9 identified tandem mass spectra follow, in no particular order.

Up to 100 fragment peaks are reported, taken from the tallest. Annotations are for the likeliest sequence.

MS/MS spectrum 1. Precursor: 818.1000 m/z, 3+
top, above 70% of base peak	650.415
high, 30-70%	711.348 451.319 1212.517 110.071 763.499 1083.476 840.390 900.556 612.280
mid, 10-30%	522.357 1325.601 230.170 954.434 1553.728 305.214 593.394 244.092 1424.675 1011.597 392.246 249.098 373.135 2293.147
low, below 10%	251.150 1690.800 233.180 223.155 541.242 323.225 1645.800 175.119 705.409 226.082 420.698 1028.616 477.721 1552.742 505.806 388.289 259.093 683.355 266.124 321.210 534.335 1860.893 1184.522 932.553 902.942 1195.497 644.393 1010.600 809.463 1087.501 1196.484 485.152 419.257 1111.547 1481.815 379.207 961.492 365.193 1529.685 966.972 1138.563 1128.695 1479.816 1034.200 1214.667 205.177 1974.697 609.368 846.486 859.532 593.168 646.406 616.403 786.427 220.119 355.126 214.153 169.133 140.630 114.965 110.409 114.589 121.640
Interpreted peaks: immonium H = 110.071, int(HL-CO) = 223.155, int(EN-H2O) = 226.082, int(EN) = 244.092, int(HL) = 251.150, int(EE) = 259.093, int(QH) = 266.124, whole tag = 305.214, int(ENE-H2O) = 355.126, int(VQH) = 365.193, int(ENE) = 373.135, int(QHL) = 379.207, b1 = 392.246, y1 = 451.319, y2 = 522.357, b2 = 541.242, y3 = 593.394, b3 = 612.280, y4 = 650.415, a4 = 683.355, b4 = 711.348, y5 = 763.499, b5 = 840.390, y6 = 900.556, b6 = 954.434, y7-NH3 = 1011.597, y7 = 1028.616, b7 = 1083.476, a8 = 1184.522, b8-NH3 = 1195.497, b8 = 1212.517, b9 = 1325.601, b10 = 1424.675, y11-NH3 = 1481.815, b11 = 1552.742
Best candidate: [+304.2071]-SC[+45.9877]AVENEELVQHLGAAK[+304.2071]
Estimated probability: 90%

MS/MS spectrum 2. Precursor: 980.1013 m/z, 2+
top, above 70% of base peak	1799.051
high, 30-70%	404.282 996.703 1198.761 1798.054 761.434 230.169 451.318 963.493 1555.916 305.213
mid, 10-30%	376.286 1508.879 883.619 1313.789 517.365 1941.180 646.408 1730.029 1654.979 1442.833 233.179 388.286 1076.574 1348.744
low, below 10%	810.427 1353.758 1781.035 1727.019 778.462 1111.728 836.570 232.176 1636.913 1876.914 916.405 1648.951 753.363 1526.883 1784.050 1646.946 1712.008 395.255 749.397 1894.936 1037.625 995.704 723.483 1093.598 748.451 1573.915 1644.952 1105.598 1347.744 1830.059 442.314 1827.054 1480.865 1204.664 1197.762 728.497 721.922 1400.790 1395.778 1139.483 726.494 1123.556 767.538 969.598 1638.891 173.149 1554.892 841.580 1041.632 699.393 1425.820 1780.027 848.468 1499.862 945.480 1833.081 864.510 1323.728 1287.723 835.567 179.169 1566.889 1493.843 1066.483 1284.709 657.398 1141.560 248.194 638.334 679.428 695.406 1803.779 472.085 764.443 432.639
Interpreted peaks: whole tag = 305.213, a1 = 376.286, b1 = 404.282, y1 = 451.318, b2 = 517.365, b3 = 646.408, y6++ = 657.398, y7++ = 721.922, int(SDLK[+304.2071]) = 748.451, b4 = 761.434, y8++ = 778.462, b5 = 848.468, y2 = 883.619, b6-H2O = 945.480, b6 = 963.493, y3 = 996.703, b7 = 1076.574, y4 = 1111.728, y5 = 1198.761, y6 = 1313.789, y7 = 1442.833, b8 = 1508.879, y8 = 1555.916
Best candidate: [+304.2071]-VLEDSDLK[+304.2071]K[+304.2071]
Estimated probability: 99%
Theoretical neutral mass: 1958.1870 Da
Precursor mass error: +0.5 ppm
Backbone bonds with an ion: 8 of 8
Order not shown by the fragments: none

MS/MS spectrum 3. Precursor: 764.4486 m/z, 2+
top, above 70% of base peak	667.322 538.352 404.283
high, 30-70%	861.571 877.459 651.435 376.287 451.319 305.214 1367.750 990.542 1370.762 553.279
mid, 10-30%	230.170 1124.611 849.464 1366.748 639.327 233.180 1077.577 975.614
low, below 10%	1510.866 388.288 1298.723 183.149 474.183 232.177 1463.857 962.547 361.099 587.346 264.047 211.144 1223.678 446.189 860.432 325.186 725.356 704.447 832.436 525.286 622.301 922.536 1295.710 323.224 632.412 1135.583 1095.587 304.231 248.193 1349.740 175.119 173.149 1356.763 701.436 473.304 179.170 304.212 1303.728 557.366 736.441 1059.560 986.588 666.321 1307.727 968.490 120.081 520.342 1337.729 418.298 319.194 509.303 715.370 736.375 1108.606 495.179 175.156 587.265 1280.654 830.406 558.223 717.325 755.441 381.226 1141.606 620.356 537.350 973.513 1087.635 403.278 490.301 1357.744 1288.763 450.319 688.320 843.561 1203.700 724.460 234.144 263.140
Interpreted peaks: int(PI-CO) = 183.149, int(PI) = 211.144, int(C[+45.9877]N) = 264.047, whole tag = 305.214, int(NPI) = 325.186, int(C[+45.9877]NP) = 361.099, a1 = 376.287, b1 = 404.283, y1 = 451.319, int(C[+45.9877]NPI) = 474.183, y2-H2O = 520.342, a2 = 525.286, y2 = 538.352, b2 = 553.279, a3 = 639.327, y3 = 651.435, b3 = 667.322, prec-H2O++ = 755.441, y5-H2O = 843.561, a5 = 849.464, b5-NH3 = 860.432, y5 = 861.571, b5 = 877.459, a6 = 962.547, b6-NH3 = 973.513, y6 = 975.614, b6 = 990.542, b7-H2O = 1059.560, b7 = 1077.577, y7 = 1124.611
Best candidate: [+304.2071]-VC[+45.9877]NPIISK[+304.2071]
Estimated probability: 90%

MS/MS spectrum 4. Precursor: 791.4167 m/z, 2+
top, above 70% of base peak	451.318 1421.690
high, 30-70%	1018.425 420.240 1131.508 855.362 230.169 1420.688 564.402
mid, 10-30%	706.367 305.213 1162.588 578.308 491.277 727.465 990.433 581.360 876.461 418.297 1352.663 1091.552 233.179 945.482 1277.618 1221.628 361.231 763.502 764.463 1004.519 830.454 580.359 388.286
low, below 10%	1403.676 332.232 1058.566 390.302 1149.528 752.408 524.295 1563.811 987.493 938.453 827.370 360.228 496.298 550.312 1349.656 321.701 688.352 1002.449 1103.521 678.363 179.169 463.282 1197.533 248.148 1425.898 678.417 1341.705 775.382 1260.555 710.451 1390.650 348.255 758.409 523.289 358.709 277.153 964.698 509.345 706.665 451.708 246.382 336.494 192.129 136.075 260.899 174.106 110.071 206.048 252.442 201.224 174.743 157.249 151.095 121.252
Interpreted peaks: immonium Y = 136.075, int(YI) = 277.153, whole tag = 305.213, b1 = 420.240, y1 = 451.318, a2 = 463.282, b2 = 491.277, a3 = 550.312, y2 = 564.402, b3 = 578.308, b4-H2O = 688.352, b4 = 706.367, y3 = 727.465, a5 = 827.370, b5 = 855.362, y4 = 876.461, y5-NH3 = 987.493, a6 = 990.433, y5 = 1004.519, b6 = 1018.425, y6 = 1091.552, a7 = 1103.521, b7 = 1131.508, y7 = 1162.588
Best candidate: [+304.2071]-DASQC[+45.9877]YIK[+304.2071]
Estimated probability: 90%

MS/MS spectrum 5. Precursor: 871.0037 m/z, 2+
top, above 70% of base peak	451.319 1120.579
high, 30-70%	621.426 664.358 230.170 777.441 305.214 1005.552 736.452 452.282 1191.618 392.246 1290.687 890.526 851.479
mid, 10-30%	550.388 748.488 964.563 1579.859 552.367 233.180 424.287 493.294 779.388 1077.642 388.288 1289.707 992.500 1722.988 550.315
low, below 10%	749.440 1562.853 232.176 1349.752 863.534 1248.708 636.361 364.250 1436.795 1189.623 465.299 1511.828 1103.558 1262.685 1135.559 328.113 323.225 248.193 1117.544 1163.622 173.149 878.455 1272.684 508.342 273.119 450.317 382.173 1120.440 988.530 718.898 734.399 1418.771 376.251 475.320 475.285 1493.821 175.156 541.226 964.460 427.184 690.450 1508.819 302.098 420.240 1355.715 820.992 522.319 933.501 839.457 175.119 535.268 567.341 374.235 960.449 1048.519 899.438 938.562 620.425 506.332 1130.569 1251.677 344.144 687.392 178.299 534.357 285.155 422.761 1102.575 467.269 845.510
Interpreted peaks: int(TGN) = 273.119, int(GNL) = 285.155, int(DDA) = 302.098, whole tag = 305.214, int(LDD) = 344.144, a1 = 364.250, b1 = 392.246, y1 = 451.319, a2 = 465.299, b2-H2O = 475.285, b2 = 493.294, a3 = 522.319, b3 = 550.315, y2 = 550.388, y3 = 621.426, a4 = 636.361, b4 = 664.358, y4 = 736.452, b5 = 777.441, y5 = 851.479, b6 = 890.526, y6 = 964.563, b7-NH3 = 988.530, b7 = 1005.552, y7 = 1077.642, b8-H2O = 1102.575, b8-NH3 = 1103.558, b8 = 1120.579, a9 = 1163.622, b9 = 1191.618, y9 = 1248.708, a10 = 1262.685, b10-H2O = 1272.684, b10 = 1290.687, y10 = 1349.752
Best candidate: [+304.2071]-STGNLLDDAVK[+304.2071]
Estimated probability: 99%
Theoretical neutral mass: 1739.9915 Da
Precursor mass error: +0.8 ppm
Backbone bonds with an ion: 10 of 10
Order not shown by the fragments: none

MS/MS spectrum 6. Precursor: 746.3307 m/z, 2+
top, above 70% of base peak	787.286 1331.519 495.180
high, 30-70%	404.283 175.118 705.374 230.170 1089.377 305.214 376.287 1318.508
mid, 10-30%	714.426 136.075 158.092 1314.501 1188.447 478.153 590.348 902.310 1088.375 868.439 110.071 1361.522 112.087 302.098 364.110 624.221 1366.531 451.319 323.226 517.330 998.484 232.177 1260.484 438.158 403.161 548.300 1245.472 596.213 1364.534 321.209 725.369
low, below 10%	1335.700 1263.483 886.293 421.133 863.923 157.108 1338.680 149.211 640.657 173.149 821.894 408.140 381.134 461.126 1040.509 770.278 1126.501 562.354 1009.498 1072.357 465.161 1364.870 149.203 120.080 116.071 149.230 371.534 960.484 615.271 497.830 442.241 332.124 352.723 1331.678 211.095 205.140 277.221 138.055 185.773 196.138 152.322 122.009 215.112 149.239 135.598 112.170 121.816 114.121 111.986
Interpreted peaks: immonium R-NH3 = 112.087, immonium Y = 136.075, y1-H2O = 157.108, y1-NH3 = 158.092, y1 = 175.118, int(GED) = 302.098, whole tag = 305.214, y3-NH3 = 364.110, a1 = 376.287, y3 = 381.134, b1 = 404.283, int(EDY) = 408.140, y4-NH3 = 421.133, y4 = 438.158, int(GEDY) = 465.161, y5-NH3 = 478.153, y5 = 495.180, a3 = 562.354, b3 = 590.348, y6 = 624.221, b4 = 705.374, y7 = 787.286, b5 = 868.439, y8 = 902.310, y10 = 1088.375
Best candidate: [+304.2071]-VGEDYEGGGC[+45.9877]R
Estimated probability: 90%

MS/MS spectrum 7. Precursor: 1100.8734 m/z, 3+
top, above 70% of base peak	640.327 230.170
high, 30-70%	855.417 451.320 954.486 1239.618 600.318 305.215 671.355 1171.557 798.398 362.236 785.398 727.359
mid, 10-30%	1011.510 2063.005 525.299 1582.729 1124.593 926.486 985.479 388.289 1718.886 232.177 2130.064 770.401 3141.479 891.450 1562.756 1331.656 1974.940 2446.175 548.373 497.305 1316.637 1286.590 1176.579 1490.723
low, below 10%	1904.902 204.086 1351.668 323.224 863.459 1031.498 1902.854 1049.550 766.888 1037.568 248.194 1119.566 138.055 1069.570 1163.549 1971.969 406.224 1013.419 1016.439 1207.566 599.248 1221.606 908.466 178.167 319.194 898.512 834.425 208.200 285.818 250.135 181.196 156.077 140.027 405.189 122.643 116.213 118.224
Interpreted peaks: whole tag = 305.215, b1 = 362.236, y1 = 451.320, a2 = 497.305, b2 = 525.299, y2 = 600.318, b3 = 640.327, y3 = 671.355, b4 = 727.359, a5 = 770.401, y4 = 785.398, b5 = 798.398, b6 = 855.417, int(K[+304.2071]DWE) = 863.459, a7 = 926.486, b7 = 954.486, y6 = 985.479, b8 = 1011.510, y13++ = 1031.498, b9 = 1124.593, y7 = 1171.557, b10-H2O = 1221.606, b10 = 1239.618, y8 = 1286.590, b14 = 1582.729, y9 = 1718.886, b16 = 2130.064
Best candidate: [+304.2071]-GYDSAGVGLDGGNDK[+304.2071]DWEANAC[+45.9877]K[+304.2071]
Estimated probability: 90%

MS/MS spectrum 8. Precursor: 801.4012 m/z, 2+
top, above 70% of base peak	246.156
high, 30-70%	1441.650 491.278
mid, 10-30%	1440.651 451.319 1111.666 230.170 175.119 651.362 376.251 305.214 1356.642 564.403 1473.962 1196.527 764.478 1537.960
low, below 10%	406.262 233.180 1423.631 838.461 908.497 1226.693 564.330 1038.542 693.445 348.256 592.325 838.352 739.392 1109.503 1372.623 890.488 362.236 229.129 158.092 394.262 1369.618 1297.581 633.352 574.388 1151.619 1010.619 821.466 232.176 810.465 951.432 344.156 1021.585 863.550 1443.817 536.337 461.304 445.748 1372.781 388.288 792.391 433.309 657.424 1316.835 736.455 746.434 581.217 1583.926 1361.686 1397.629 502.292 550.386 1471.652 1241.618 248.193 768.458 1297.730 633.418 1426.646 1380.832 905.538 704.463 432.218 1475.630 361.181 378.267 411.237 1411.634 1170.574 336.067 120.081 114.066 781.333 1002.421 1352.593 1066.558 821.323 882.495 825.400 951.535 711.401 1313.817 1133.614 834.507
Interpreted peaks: y1-NH3 = 158.092, y1 = 175.119, y2-NH3 = 229.129, y2 = 246.156, whole tag = 305.214, int(C[+45.9877]AD) = 336.067, y3-NH3 = 344.156, y3 = 361.181, a1 = 378.267, b1 = 406.262, y4 = 432.218, a3 = 536.337, b3 = 564.330, y5 = 581.217, b4-H2O = 633.352, b4 = 651.362, b5-H2O = 746.434, y7 = 781.333, prec-H2O++ = 792.391, y8-NH3 = 821.323, b6 = 821.466, y8 = 838.352, b7-H2O = 890.488, b7 = 908.497, y9 = 951.432, b8 = 1021.585, y11 = 1109.503, b9 = 1170.574, y12 = 1196.527, b10 = 1241.618, b11 = 1356.642
Best candidate: [+304.2071]-TSASIGSLC[+45.9877]ADAR
Estimated probability: 90%

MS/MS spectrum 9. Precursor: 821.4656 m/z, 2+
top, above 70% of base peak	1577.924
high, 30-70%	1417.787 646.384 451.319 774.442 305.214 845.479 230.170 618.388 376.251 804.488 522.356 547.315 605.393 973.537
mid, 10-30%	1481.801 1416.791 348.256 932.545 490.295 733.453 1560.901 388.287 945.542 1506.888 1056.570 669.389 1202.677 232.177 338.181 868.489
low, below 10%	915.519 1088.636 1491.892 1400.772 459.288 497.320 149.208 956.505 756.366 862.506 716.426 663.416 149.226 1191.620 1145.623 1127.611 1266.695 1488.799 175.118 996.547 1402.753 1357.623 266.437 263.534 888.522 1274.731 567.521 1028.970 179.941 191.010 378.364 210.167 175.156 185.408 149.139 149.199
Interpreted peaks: whole tag = 305.214, a1 = 348.256, b1 = 376.251, y1 = 451.319, b2 = 490.295, y2 = 522.356, b3 = 547.315, y3-CH4SO = 605.393, a4 = 618.388, b4 = 646.384, y3 = 669.389, y4-CH4SO = 733.453, b5 = 774.442, y5-CH4SO = 804.488, b6 = 845.479, y5 = 868.489, y6-CH4SO = 932.545, a7 = 945.542, b7-NH3 = 956.505, b7 = 973.537, y6 = 996.547, b8-CH4SO = 1056.570, y8-CH4SO = 1088.636, b9-CH4SO = 1127.611, b9 = 1191.620, y9-CH4SO = 1202.677
Best candidate: [+304.2071]-ANGVQAQM[+15.9949]AK[+304.2071]
Estimated probability: 99%
Theoretical neutral mass: 1640.9165 Da
Precursor mass error: +0.1 ppm
Backbone bonds with an ion: 9 of 9
Order not shown by the fragments: none

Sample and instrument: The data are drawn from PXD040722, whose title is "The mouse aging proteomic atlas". The biological material was derived from Mus musculus. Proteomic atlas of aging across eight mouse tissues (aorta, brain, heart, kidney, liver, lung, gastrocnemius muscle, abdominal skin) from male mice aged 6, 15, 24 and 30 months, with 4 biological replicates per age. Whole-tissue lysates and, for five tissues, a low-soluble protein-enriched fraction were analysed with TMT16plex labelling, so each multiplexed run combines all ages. Digest: trypsin. Recorded on Orbitrap Fusion Lumos.